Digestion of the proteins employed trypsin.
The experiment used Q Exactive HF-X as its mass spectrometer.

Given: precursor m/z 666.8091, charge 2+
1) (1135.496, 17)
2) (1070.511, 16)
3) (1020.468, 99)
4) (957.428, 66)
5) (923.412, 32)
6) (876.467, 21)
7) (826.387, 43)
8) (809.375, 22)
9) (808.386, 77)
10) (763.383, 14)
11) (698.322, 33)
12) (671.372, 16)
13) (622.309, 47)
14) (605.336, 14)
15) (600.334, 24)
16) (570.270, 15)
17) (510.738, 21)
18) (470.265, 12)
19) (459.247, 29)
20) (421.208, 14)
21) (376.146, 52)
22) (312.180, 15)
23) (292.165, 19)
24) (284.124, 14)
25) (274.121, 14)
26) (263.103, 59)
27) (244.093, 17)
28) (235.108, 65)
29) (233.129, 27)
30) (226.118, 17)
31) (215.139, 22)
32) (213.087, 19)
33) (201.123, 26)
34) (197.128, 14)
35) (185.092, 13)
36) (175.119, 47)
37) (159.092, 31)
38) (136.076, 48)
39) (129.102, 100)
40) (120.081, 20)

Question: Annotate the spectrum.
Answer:
175.12	y1
570.27	y4
826.39	y6
957.43	y7
1070.51	y8
263.10	b2
235.11	a2
120.08	imm(F)
136.08	imm(Y)

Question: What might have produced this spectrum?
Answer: DFIMQQTMYR (high, 99%)

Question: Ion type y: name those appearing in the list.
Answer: y1, y4, y6, y7 and y8.